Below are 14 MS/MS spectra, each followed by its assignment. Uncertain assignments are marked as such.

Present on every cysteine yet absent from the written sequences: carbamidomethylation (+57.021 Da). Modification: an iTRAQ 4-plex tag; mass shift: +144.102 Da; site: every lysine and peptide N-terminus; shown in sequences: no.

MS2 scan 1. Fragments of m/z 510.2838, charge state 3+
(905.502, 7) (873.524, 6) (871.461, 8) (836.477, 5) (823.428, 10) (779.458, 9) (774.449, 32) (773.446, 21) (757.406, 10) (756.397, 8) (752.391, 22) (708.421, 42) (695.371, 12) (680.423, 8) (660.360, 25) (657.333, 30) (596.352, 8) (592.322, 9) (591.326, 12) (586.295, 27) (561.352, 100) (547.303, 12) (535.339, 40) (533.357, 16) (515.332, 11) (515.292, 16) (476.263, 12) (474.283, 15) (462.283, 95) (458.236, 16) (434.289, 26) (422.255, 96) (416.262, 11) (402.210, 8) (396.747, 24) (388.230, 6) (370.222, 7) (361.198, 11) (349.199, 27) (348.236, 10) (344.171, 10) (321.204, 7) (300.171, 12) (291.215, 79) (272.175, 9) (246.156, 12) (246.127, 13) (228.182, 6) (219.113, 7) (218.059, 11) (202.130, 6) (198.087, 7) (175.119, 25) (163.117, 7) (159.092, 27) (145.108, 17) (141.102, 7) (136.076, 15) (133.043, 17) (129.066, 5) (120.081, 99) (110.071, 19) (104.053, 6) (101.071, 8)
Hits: {"TPDQAVLWLWR": "99%"}
PTMs: only the fixed ones
Formula: C70[13C]3H109N18[15N]O17
Peak identities:
| m/z | ion |
|---|---|
| 101.071 | imm(Q) |
| 145.108 | cleaved tag |
| 159.092 | imm(W) |
| 175.119 | y1 |
| 246.156 | b1 |
| 344.171 | y2-NH3 |
| 361.198 | y2 |
| 458.236 | b3 |
| 474.283 | y3 |
| 586.295 | b4 |
| 657.333 | b5 |
| 660.360 | y4 |
| 756.397 | b6 |
| 773.446 | y5 |

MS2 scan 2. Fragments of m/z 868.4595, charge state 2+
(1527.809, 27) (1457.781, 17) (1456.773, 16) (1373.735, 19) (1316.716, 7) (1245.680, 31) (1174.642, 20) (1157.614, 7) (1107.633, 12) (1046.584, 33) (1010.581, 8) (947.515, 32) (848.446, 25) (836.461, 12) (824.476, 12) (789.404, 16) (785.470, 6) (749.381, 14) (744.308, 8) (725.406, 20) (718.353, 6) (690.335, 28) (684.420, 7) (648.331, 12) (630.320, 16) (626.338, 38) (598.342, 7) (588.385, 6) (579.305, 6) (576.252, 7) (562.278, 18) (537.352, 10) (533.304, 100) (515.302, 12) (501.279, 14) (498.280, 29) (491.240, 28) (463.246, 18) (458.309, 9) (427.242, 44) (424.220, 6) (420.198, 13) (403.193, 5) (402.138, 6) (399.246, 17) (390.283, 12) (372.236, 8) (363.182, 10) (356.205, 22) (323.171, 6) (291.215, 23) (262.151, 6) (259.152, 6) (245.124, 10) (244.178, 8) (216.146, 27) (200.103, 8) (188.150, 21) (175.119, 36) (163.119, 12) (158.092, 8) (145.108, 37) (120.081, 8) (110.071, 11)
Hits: {"AM(ox)GAAQVVVTDLSASR": "99%"}
PTMs: oxidation on M2
Formula: C69[13C]3H126N21[15N]O25S
Peak identities:
| m/z | ion |
|---|---|
| 145.108 | cleaved tag |
| 158.092 | y1-NH3 |
| 175.119 | y1 |
| 188.150 | a1 |
| 200.103 | int. AQ |
| 216.146 | b1 |
| 245.124 | y2-NH3 |
| 262.151 | y2 |
| 356.205 | b3-CH4SO |
| 363.182 | b2 |
| 403.193 | y4-NH3 |
| 427.242 | b4-CH4SO |
| 463.246 | a4 |
| 491.240 | b4 |
| 498.280 | b5-CH4SO |
| 533.304 | y5 |
| 562.278 | b5 |
| 626.338 | b6-CH4SO |
| 630.320 | y6-H2O |
| 648.331 | y6 |
| 690.335 | b6 |
| 725.406 | b7-CH4SO |
| 749.381 | y7 |
| 789.404 | b7 |
| 824.476 | b8-CH4SO |
| 836.461 | precursor-CH4SO++ |
| 848.446 | y8 |
| 947.515 | y9 |
| 1046.584 | y10 |
| 1157.614 | y11-NH3 |
| 1174.642 | y11 |
| 1245.680 | y12 |
| 1373.735 | y14 |
| 1456.773 | y15-CH4SO |
| 1457.781 | y15-CH4SO 13C |

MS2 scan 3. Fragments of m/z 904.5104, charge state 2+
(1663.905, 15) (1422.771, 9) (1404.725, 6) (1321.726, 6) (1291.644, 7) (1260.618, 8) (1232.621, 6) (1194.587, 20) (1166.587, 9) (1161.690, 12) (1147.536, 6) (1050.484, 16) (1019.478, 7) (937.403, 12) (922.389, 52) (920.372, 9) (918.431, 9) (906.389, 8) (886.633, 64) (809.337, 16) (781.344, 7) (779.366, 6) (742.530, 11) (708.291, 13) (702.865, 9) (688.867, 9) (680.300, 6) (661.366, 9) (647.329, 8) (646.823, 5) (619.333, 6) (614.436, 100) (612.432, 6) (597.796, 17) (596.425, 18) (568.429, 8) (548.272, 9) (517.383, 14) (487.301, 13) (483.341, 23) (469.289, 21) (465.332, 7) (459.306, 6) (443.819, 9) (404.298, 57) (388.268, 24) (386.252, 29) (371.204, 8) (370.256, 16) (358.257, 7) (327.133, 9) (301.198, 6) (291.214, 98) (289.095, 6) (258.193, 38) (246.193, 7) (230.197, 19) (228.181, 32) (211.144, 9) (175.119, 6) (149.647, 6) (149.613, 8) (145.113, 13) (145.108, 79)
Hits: {"LQTCCDKPLLK": "99%"}
PTMs: only the fixed ones
Formula: C70[13C]9H138N19[15N]3O21S2
Peak identities:
| m/z | ion |
|---|---|
| 145.108 | cleaved tag |
| 211.144 | int. PL |
| 230.197 | a1 |
| 258.193 | b1 |
| 291.214 | y1 |
| 358.257 | a2 |
| 370.256 | int. KP |
| 386.252 | b2 |
| 404.298 | y2 |
| 443.819 | y5++ |
| 459.306 | a3 |
| 469.289 | b3-H2O |
| 483.341 | int. KPL |
| 487.301 | b3 |
| 517.383 | y3 |
| 596.425 | y4-H2O |
| 597.796 | b7++ |
| 614.436 | y4 |
| 619.333 | a4 |
| 647.329 | b4 |
| 661.366 | y8++ |
| 702.865 | b9++ |
| 708.291 | int. CCDK |
| 886.633 | y5 |
| 922.389 | b6 |
| 1161.690 | y7 |
| 1166.587 | a7 |
| 1194.587 | b7 |
| 1291.644 | b8 |
| 1321.726 | y8 |
| 1404.725 | b9 |
| 1422.771 | y9 |

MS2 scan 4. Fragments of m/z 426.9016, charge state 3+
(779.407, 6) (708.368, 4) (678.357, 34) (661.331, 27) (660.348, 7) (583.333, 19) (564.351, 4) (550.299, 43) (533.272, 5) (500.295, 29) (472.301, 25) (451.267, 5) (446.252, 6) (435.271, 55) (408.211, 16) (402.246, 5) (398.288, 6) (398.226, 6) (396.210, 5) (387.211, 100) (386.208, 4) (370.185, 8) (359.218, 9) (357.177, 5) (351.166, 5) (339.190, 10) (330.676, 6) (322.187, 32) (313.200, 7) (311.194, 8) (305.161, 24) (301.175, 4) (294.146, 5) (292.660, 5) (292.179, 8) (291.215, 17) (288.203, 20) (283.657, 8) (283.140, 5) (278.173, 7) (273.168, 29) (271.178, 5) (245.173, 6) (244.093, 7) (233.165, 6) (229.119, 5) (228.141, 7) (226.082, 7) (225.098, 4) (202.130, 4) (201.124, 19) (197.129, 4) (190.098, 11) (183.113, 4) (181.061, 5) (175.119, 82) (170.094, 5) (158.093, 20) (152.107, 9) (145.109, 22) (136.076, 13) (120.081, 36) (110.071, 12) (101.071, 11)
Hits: {"QNLTQDLFR": "99%"}
PTMs: only the fixed ones
Formula: C53[13C]3H91N16[15N]O17
Peak identities:
| m/z | ion |
|---|---|
| 101.071 | imm(Q) |
| 120.081 | imm(F) |
| 145.109 | cleaved tag |
| 158.093 | y1-NH3 |
| 175.119 | y1 |
| 201.124 | int. DL-CO |
| 229.119 | int. DL |
| 244.093 | int. QD |
| 245.173 | a1 |
| 273.168 | b1 |
| 305.161 | y2-NH3 |
| 322.187 | y2 |
| 330.676 | y5-H2O++ |
| 357.177 | int. QDL |
| 359.218 | a2 |
| 370.185 | b2-NH3 |
| 387.211 | b2 |
| 435.271 | y3 |
| 472.301 | a3 |
| 500.295 | b3 |
| 533.272 | y4-NH3 |
| 550.299 | y4 |
| 583.333 | b4-H2O |
| 660.348 | y5-H2O |
| 661.331 | y5-NH3 |
| 678.357 | y5 |
| 779.407 | y6 |

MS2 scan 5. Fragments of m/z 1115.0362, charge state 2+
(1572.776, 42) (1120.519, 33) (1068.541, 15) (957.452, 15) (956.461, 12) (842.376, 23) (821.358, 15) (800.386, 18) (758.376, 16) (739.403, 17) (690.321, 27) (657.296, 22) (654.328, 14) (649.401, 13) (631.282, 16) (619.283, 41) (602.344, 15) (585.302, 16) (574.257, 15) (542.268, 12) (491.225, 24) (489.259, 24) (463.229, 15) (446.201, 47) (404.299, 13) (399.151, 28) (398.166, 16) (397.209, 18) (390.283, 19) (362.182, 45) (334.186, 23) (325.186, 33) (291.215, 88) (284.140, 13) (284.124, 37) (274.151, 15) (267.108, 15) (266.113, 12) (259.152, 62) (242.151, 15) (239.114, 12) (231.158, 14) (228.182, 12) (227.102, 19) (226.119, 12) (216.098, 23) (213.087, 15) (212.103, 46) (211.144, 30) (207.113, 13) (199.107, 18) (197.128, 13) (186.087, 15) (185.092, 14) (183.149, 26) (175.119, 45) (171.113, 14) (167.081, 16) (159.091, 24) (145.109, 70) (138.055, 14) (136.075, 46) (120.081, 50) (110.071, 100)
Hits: {"NPEGDPLLEYSTFNFWR": "90%"}
PTMs: only the fixed ones
Formula: C101[13C]3H145N24[15N]O30
Peak identities:
| m/z | ion |
|---|---|
| 120.081 | imm(F) |
| 136.075 | imm(Y) |
| 145.109 | cleaved tag |
| 159.091 | imm(W) |
| 175.119 | y1 |
| 231.158 | a1 |
| 259.152 | b1 |
| 266.113 | int. PEG-H2O |
| 284.124 | int. PEG |
| 399.151 | int. PEGD |
| 542.268 | b4 |
| 657.296 | b5 |
| 957.452 | y7 |
| 1120.519 | y8 |
| 1572.776 | y12 |

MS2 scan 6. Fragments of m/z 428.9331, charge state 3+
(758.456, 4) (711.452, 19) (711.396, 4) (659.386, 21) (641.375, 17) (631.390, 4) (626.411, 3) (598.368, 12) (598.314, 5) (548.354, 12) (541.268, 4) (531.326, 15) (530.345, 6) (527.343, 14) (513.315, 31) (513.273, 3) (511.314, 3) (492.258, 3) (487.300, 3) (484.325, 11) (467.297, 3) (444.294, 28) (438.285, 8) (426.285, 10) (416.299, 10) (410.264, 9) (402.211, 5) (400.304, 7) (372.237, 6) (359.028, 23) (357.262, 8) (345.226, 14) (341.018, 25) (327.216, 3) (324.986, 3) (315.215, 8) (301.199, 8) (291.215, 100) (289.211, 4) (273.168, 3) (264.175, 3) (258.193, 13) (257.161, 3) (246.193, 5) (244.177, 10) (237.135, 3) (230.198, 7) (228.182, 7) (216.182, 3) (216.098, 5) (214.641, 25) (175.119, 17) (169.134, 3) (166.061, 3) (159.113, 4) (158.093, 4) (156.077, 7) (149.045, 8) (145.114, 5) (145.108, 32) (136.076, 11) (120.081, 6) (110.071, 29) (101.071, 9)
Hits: {"LSVSQVVHK": "99%"}
PTMs: only the fixed ones
Formula: C52[13C]6H101N15[15N]2O15
Peak identities:
| m/z | ion |
|---|---|
| 101.071 | imm(Q) |
| 110.071 | imm(H) |
| 145.108 | cleaved tag |
| 214.641 | y2++ |
| 216.098 | int. SQ |
| 230.198 | a1 |
| 237.135 | int. VH |
| 258.193 | b1 |
| 264.175 | y3++ |
| 291.215 | y1 |
| 327.216 | b2-H2O |
| 345.226 | b2 |
| 410.264 | y2-H2O |
| 416.299 | a3 |
| 426.285 | b3-H2O |
| 444.294 | b3 |
| 513.315 | b4-H2O |
| 527.343 | y3 |
| 531.326 | b4 |
| 626.411 | y4 |
| 631.390 | a5 |
| 641.375 | b5-H2O |
| 659.386 | b5 |
| 758.456 | b6 |

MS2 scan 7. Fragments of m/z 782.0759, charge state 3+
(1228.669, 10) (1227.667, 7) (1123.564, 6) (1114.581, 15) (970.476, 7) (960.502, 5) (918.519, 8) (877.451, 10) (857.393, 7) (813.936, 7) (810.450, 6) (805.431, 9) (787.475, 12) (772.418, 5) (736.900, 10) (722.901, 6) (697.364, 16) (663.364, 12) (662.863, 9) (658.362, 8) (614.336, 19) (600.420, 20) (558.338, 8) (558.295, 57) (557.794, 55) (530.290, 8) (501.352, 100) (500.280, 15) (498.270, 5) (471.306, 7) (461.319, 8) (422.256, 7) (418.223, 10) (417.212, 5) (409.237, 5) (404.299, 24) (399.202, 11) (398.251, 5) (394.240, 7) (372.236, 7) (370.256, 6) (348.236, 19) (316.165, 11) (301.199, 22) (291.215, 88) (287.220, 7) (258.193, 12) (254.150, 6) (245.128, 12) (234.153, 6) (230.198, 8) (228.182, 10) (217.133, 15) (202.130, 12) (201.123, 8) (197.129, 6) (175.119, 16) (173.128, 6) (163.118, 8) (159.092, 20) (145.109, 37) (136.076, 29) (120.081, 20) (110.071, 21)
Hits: {"GITCFLVDRDTEGFQIGK": "60%"}
Peak identities:
| m/z | ion |
|---|---|
| 120.081 | imm(F) |
| 145.109 | cleaved tag |
| 202.130 | b1 |
| 287.220 | a2 |
| 291.215 | y1 |
| 348.236 | y2 |
| 398.251 | b3-H2O |
| 461.319 | y3 |

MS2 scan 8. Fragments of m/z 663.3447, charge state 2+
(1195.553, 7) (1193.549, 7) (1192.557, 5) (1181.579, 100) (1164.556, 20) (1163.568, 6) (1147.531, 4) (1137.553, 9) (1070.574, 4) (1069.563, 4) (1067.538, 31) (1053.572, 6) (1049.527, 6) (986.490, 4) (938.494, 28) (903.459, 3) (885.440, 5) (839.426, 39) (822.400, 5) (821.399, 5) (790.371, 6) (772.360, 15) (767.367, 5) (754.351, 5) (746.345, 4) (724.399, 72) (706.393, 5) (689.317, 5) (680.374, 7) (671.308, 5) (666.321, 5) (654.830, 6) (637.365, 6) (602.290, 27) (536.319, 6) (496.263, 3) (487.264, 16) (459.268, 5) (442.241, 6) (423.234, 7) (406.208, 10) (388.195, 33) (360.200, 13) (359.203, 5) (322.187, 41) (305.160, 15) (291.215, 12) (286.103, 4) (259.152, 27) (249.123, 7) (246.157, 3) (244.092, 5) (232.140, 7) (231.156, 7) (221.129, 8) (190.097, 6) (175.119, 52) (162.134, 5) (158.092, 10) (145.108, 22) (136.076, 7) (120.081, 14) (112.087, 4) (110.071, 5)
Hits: {"NEVDSTLTFR": "99%"}
PTMs: only the fixed ones
Formula: C54[13C]3H92N15[15N]O20
Peak identities:
| m/z | ion |
|---|---|
| 112.087 | imm(R-NH3) |
| 120.081 | imm(F) |
| 145.108 | cleaved tag |
| 158.092 | y1-NH3 |
| 175.119 | y1 |
| 221.129 | int. TF-CO |
| 231.156 | a1 |
| 249.123 | int. TF |
| 259.152 | b1 |
| 305.160 | y2-NH3 |
| 322.187 | y2 |
| 360.200 | a2 |
| 388.195 | b2 |
| 406.208 | y3-NH3 |
| 423.234 | y3 |
| 459.268 | a3 |
| 487.264 | b3 |
| 536.319 | y4 |
| 602.290 | b4 |
| 637.365 | y5 |
| 654.830 | precursor-NH3++ |
| 671.308 | b5-H2O |
| 689.317 | b5 |
| 706.393 | y6-H2O |
| 724.399 | y6 |
| 772.360 | b6-H2O |
| 790.371 | b6 |
| 822.400 | y7-NH3 |
| 839.426 | y7 |
| 885.440 | b7-H2O |
| 903.459 | b7 |
| 938.494 | y8 |
| 986.490 | b8-H2O |
| 1049.527 | y9-H2O |
| 1067.538 | y9 |

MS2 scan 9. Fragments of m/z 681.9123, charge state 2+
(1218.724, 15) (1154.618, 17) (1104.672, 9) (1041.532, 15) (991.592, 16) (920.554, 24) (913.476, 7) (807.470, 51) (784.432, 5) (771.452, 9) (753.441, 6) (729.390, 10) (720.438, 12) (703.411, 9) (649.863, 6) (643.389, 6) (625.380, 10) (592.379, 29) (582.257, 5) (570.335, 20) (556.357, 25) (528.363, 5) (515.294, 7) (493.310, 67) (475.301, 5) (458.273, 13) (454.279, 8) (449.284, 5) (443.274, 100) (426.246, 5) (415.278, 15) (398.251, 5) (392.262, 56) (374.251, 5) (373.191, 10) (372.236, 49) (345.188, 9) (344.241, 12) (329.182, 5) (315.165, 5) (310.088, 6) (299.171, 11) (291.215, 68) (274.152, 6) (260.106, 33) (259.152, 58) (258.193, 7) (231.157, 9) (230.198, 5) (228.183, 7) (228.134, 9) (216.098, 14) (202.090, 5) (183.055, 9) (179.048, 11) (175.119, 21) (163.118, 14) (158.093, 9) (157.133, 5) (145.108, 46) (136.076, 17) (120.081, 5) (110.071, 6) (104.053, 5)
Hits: {"NLAISQVTTK": "99%"}
PTMs: only the fixed ones
Formula: C54[13C]6H107N15[15N]2O18
Peak identities:
| m/z | ion |
|---|---|
| 145.108 | cleaved tag |
| 216.098 | int. SQ |
| 228.134 | int. QV |
| 231.157 | a1 |
| 259.152 | b1 |
| 291.215 | y1 |
| 315.165 | int. SQV |
| 329.182 | int. ISQ |
| 344.241 | a2 |
| 372.236 | b2 |
| 374.251 | y2-H2O |
| 392.262 | y2 |
| 415.278 | a3 |
| 426.246 | b3-NH3 |
| 443.274 | b3 |
| 475.301 | y3-H2O |
| 493.310 | y3 |
| 528.363 | a4 |
| 556.357 | b4 |
| 592.379 | y4 |
| 625.380 | b5-H2O |
| 643.389 | b5 |
| 703.411 | y5-NH3 |
| 720.438 | y5 |
| 753.441 | b6-H2O |
| 771.452 | b6 |
| 807.470 | y6 |
| 920.554 | y7 |
| 991.592 | y8 |
| 1104.672 | y9 |

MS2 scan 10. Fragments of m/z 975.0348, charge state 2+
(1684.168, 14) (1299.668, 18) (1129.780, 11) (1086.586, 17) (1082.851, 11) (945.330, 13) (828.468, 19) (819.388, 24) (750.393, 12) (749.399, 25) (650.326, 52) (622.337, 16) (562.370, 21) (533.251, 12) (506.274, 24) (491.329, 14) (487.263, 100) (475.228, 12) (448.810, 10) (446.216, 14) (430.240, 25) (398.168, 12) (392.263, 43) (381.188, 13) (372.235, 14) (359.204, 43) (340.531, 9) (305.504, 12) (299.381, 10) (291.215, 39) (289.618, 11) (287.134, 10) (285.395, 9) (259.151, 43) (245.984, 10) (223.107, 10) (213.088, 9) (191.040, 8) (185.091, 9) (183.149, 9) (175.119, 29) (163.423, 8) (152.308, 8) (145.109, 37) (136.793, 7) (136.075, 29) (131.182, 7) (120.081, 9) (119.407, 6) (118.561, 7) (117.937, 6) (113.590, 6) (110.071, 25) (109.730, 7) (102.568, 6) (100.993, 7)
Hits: {"NLDYVATSIHEAVTK": "99%"}
PTMs: only the fixed ones
Formula: C81[13C]6H141N21[15N]2O27
Peak identities:
| m/z | ion |
|---|---|
| 110.071 | imm(H) |
| 136.075 | imm(Y) |
| 145.109 | cleaved tag |
| 259.151 | b1 |
| 291.215 | y1 |
| 372.235 | b2 |
| 392.263 | y2 |
| 487.263 | b3 |
| 491.329 | y3 |
| 562.370 | y4 |
| 650.326 | b4 |
| 749.399 | b5 |
| 828.468 | y6 |

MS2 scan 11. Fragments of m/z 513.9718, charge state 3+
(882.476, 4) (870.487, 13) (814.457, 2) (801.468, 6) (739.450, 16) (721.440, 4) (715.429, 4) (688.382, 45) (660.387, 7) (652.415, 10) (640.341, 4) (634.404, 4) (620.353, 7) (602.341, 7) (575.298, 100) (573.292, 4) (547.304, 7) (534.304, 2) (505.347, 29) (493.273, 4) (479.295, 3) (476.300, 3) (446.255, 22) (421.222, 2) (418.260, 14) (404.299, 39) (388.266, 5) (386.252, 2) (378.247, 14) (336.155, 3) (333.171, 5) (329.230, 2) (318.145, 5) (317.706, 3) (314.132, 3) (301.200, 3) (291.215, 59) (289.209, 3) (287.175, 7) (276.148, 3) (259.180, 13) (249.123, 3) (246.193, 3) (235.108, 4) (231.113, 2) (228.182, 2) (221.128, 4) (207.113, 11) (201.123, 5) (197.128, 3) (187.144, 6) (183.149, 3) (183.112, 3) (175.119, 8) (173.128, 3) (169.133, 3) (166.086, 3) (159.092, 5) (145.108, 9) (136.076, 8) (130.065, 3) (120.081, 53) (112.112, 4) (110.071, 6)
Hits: {"MGIEILSFTIK": "99%"}
PTMs: only the fixed ones
Formula: C66[13C]6H122N14[15N]2O18S
Peak identities:
| m/z | ion |
|---|---|
| 120.081 | imm(F) |
| 145.108 | cleaved tag |
| 173.128 | int. LS-CO |
| 183.112 | int. LS-H2O |
| 201.123 | int. LS |
| 207.113 | int. SF-CO |
| 221.128 | int. FT-CO |
| 231.113 | int. FT-H2O |
| 235.108 | int. SF |
| 249.123 | int. FT |
| 276.148 | b1 |
| 291.215 | y1 |
| 317.706 | y4-H2O++ |
| 318.145 | int. SFT-H2O |
| 333.171 | b2 |
| 336.155 | int. SFT |
| 404.299 | y2 |
| 418.260 | a3 |
| 446.255 | b3 |
| 505.347 | y3 |
| 547.304 | a4 |
| 575.298 | b4 |
| 634.404 | y4-H2O |
| 652.415 | y4 |
| 660.387 | a5 |
| 688.382 | b5 |
| 721.440 | y5-H2O |
| 739.450 | y5 |
| 801.468 | b6 |
| 870.487 | b7-H2O |

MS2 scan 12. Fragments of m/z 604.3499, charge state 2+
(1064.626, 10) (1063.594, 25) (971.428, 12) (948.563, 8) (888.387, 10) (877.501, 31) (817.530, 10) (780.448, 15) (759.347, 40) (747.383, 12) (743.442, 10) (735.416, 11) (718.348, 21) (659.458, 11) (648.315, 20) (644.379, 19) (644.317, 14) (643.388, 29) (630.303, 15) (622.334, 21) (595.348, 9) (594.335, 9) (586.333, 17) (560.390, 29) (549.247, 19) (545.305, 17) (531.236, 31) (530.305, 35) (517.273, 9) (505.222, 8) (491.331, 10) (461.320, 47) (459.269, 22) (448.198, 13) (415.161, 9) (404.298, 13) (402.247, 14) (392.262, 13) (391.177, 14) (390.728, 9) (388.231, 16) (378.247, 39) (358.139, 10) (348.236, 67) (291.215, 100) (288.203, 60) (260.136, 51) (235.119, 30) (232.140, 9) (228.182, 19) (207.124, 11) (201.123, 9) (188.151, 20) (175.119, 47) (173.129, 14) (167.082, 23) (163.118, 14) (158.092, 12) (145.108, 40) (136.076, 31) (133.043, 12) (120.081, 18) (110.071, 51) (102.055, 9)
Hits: {"DMGTVVLGK": "99%"}
PTMs: only the fixed ones
Formula: C47[13C]6H94N12[15N]2O15S
Peak identities:
| m/z | ion |
|---|---|
| 145.108 | cleaved tag |
| 232.140 | a1 |
| 260.136 | b1 |
| 291.215 | y1 |
| 348.236 | y2 |
| 391.177 | b2 |
| 448.198 | b3 |
| 461.320 | y3 |
| 531.236 | b4-H2O |
| 549.247 | b4 |
| 560.390 | y4 |
| 595.348 | precursor-H2O++ |
| 630.303 | b5-H2O |
| 648.315 | b5 |
| 659.458 | y5 |
| 747.383 | b6 |
| 817.530 | y7 |
| 948.563 | y8 |

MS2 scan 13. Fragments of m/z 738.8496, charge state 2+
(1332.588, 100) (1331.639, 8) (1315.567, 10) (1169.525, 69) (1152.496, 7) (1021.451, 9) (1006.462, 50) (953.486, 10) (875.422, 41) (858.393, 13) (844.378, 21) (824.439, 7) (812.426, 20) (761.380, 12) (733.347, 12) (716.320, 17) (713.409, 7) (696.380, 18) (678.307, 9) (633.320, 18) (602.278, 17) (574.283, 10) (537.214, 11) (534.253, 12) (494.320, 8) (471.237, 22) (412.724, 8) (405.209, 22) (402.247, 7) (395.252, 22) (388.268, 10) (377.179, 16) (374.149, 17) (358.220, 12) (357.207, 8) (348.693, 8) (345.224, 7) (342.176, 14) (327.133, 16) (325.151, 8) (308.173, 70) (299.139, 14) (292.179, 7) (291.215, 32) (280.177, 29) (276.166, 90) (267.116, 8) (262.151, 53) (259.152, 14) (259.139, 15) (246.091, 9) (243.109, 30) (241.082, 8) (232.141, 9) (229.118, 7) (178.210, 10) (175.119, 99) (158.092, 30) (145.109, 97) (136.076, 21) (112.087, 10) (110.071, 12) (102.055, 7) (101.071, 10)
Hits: {"YYMNQVEETR": "99%"}
PTMs: only the fixed ones
Formula: C61[13C]3H97N16[15N]O21S
Peak identities:
| m/z | ion |
|---|---|
| 101.071 | imm(Q) |
| 102.055 | imm(E) |
| 112.087 | imm(R-NH3) |
| 136.076 | imm(Y) |
| 145.109 | cleaved tag |
| 158.092 | y1-NH3 |
| 175.119 | y1 |
| 229.118 | int. VE |
| 243.109 | int. NQ |
| 246.091 | int. MN |
| 259.139 | y2-NH3 |
| 276.166 | y2 |
| 280.177 | a1 |
| 308.173 | b1 |
| 342.176 | int. NQV |
| 374.149 | int. MNQ |
| 405.209 | y3 |
| 471.237 | b2 |
| 534.253 | y4 |
| 537.214 | int. YMNQ |
| 574.283 | a3 |
| 602.278 | b3 |
| 633.320 | y5 |
| 716.320 | b4 |
| 761.380 | y6 |
| 844.378 | b5 |
| 858.393 | y7-NH3 |
| 875.422 | y7 |
| 1006.462 | y8 |
| 1152.496 | y9-NH3 |
| 1169.525 | y9 |

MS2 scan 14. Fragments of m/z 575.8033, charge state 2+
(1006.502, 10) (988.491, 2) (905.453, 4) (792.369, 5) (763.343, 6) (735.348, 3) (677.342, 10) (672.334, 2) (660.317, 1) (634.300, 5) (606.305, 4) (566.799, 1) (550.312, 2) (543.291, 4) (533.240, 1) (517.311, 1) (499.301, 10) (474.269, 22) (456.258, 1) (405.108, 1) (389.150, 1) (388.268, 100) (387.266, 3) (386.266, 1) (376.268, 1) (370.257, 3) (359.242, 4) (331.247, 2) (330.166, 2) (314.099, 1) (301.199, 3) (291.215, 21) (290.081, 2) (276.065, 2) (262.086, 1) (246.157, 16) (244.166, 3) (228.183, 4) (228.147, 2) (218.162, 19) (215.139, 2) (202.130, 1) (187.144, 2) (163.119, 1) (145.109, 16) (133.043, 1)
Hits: {"TLDCEPK": "99%"}
PTMs: only the fixed ones
Formula: C43[13C]6H83N11[15N]2O16S
Peak identities:
| m/z | ion |
|---|---|
| 133.043 | imm(C(cam)) |
| 145.109 | cleaved tag |
| 218.162 | a1 |
| 246.157 | b1 |
| 262.086 | int. CE-CO |
| 276.065 | int. DC |
| 290.081 | int. CE |
| 291.215 | y1 |
| 330.166 | y4-H2O++ |
| 331.247 | a2 |
| 359.242 | b2 |
| 370.257 | y2-H2O |
| 388.268 | y2 |
| 389.150 | int. LDC |
| 405.108 | int. DCE |
| 456.258 | b3-H2O |
| 474.269 | b3 |
| 499.301 | y3-H2O |
| 517.311 | y3 |
| 566.799 | precursor-H2O++ |
| 606.305 | a4 |
| 634.300 | b4 |
| 660.317 | y4-NH3 |
| 677.342 | y4 |
| 735.348 | a5 |
| 763.343 | b5 |
| 792.369 | y5 |
| 905.453 | y6 |

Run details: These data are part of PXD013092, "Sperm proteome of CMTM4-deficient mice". This sample is of Mus musculus origin. Experimental condition: material: sperm; itraq mix: Cmtm4 knockout and wild type. The protein sample was treated with trypsin for digestion. The mass spectrometer was Q Exactive.